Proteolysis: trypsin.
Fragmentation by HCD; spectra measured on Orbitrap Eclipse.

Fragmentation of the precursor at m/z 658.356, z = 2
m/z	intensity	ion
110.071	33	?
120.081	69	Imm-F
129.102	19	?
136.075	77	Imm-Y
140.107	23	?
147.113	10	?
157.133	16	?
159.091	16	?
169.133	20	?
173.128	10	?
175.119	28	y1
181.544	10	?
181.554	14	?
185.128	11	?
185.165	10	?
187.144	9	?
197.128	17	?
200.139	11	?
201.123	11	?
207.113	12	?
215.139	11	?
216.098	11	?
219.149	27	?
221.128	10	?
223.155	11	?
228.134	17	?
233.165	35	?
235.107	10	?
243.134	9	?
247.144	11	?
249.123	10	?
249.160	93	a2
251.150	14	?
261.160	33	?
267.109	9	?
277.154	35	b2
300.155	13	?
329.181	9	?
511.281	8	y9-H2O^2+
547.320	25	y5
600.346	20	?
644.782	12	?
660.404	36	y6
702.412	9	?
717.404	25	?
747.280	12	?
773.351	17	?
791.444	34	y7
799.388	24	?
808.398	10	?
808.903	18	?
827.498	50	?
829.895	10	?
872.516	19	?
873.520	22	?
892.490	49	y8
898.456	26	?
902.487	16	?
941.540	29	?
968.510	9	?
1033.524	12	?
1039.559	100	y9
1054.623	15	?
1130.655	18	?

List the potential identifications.
  YIFTMLSTLAR (99%)

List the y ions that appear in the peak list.
y1, y5, y6, y7, y8 and y9.

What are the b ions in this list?
b2.

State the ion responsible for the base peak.
m/z 1039.559 is due to y9, that is, the last 9 residues (FTMLSTLAR), charge 1+.

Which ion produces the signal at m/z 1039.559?
The ion y9 accounts for m/z 1039.559: the last 9 residues (FTMLSTLAR), charge 1+.